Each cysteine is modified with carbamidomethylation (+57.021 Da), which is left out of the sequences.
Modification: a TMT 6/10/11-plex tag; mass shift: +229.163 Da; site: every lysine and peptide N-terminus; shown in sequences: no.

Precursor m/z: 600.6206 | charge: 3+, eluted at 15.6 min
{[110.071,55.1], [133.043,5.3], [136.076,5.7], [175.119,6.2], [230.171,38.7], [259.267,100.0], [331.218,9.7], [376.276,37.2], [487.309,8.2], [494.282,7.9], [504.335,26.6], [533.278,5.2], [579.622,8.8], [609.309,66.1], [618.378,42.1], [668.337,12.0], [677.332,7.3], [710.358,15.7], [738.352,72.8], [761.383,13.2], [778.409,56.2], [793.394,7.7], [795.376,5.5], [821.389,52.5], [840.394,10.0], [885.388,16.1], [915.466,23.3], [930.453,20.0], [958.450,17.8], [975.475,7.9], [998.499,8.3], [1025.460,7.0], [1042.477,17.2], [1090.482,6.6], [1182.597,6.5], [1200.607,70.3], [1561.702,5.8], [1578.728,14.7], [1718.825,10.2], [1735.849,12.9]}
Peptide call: TYDEM(ox)HCNQK
Posterior probability: 0.99
Runners-up: none in contention
Mods: oxidation on M5 | Calculated monoisotopic mass: 1798.8384 Da | Precursor error: +0.9 ppm | Share of listed intensity explained: 63% | Cleavages seen: 9 of 9 | Precursor neutral mass: 1798.840 Da | Order taken from the database: none
Peak assignments: 110.071 immonium H, 133.043 immonium C(cam), 136.076 immonium Y, 230.171 cleaved tag, 331.218 b1, 376.276 y1, 487.309 y2-17, 494.282 b2, 504.335 y2, 609.309 b3, 618.378 y3, 710.358 a4, 738.352 b4, 761.383 y4-17, 778.409 y4, 821.389 b5-64, 885.388 b5, 915.466 y5, 958.450 b6-64, 998.499 y6-64

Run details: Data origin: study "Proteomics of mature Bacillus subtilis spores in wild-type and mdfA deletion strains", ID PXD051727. The biological material was derived from Bacillus subtilis PY79. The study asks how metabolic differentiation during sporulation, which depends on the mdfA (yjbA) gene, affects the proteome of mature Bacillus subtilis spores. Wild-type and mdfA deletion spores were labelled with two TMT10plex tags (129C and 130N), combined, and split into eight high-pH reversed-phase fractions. The sample: strain: PY79; material: mature spores; extract: high pH reversed-phase peptide fraction; fraction: 2. Digestion enzyme: trypsin. Acquisition was done on Orbitrap Fusion.